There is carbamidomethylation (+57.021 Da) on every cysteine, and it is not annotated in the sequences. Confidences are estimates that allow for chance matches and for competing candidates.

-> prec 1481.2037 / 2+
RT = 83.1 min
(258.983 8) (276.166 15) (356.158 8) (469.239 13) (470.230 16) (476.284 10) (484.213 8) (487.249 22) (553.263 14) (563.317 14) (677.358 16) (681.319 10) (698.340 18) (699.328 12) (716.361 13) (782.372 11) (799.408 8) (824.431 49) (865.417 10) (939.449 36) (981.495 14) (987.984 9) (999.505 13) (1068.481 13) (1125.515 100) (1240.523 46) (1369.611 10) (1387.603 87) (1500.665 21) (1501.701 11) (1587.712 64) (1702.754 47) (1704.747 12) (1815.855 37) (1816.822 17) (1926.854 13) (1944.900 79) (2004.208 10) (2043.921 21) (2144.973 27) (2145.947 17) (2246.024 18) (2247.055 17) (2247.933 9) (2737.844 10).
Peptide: TLSNATQTTVEIDSLFDGEDFNSSITR, probability 99%
PTMs: none | Calculated monoisotopic mass: 2960.3887 Da | Error: +1.4 ppm | Intensity explained: 79% | Bond coverage: 18 of 26 | Protein's organism: Aspergillus brasiliensis | Measured neutral mass: 2960.393 Da | Residues whose order the peaks leave open: T1-A5, T6-Q7, S14-L15, S24-I25, T26-R27
Fragment annotation:
* 276.166 = y2 +TR
* 476.284 = y4 +SI
* 563.317 = y5 +S
* 677.358 = y6 +N
* 824.431 = y7 +F
* 939.449 = y8 +D
* 1068.481 = y9 +E
* 1125.515 = y10 +G
* 1240.523 = y11 +D
* 1387.603 = y12 +F
* 1587.712 = y14 +SL
* 1702.754 = y15 +D
* 1815.855 = y16 +I
* 1944.900 = y17 +E
* 2043.921 = y18 +V
* 2144.973 = y19 +T
* 2246.024 = y20 +T
* 487.249 = b5
* 716.361 = b7 +TQ
* 1369.611 = y12-H2O
* 1926.854 = y17-H2O
* 469.239 = b5-H2O
* 470.230 = b5-NH3
* 698.340 = b7-H2O
* 699.328 = b7-NH3
* 799.408 = b8-H2O
* 999.505 = b10-H2O

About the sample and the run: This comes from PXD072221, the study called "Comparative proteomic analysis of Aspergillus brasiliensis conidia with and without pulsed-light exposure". Organism: Aspergillus brasiliensis CBS 101740. Digested with trypsin. Acquisition was done on Q Exactive HF.